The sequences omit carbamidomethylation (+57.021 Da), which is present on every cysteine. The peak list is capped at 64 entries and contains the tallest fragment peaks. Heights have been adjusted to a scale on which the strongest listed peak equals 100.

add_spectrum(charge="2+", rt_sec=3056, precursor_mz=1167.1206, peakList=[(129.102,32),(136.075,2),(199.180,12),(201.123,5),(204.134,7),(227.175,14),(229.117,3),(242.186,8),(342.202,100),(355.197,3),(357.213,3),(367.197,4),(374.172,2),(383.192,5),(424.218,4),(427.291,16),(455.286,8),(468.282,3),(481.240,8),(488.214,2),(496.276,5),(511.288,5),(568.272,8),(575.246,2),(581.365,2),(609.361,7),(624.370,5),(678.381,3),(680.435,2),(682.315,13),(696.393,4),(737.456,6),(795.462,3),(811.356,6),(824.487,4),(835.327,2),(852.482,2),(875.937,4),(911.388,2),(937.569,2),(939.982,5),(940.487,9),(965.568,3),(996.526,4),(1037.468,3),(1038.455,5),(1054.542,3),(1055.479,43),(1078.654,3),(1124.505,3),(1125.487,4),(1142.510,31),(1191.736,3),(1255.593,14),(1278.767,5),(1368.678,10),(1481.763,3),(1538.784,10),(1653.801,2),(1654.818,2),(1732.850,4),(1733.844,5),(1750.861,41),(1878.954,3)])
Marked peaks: y1-H2O (129.102); immonium Y (136.075); a2 (199.180); internal LS (201.123); y2 (204.134); b2 (227.175); internal ID (229.117); internal IK (242.186); b3 (342.202); internal DIK (357.213); y3 (367.197); internal PFE (374.172); internal PDGL (383.192); y4 (424.218); a4 (427.291); b4 (455.286); y5 (481.240); internal PFEN (488.214); internal PDGLL (496.276); y6 (568.272); internal PFENS (575.246); internal PDGLLL (609.361); b6 (680.435); y7 (682.315); b7 (795.462); y8 (811.356); a8 (824.487); b8 (852.482); y17^2 (875.937); a9 (937.569); y18^2 (939.982); y18^2 iso1 (940.487); b9 (965.568); y19^2 (996.526); y10-H2O (1037.468); y10-NH3 (1038.455); y10 (1055.479); b10 (1078.654); y11-H2O (1124.505); y11-NH3 (1125.487); y11 (1142.510); b11 (1191.736); y12 (1255.593); b12 (1278.767); y13 (1368.678); y14 (1481.763); y15 (1538.784); y16 (1653.801); y16 iso1 (1654.818); y17-H2O (1732.850); y17-NH3 (1733.844); y17 (1750.861); y18 (1878.954)
Candidates, best first:
1. IIDIKPDGLLLSPFENSGGYGK [99%]
Molecular formula: C107H169N25O33; Mass error: -2.1 ppm; Matched intensity: 93%; Backbone bonds with an ion: 18 of 21; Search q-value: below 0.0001; Measured neutral mass: 2332.227 Da; Order not shown by the fragments: P13-F14, G21-K22

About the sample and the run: The sample comes from Prevotella intermedia ATCC 25611 = DSM 20706. Recorded for this sample: strain: ATCC 25611. The proteins had been digested by trypsin. Which instrument? Orbitrap Fusion Lumos.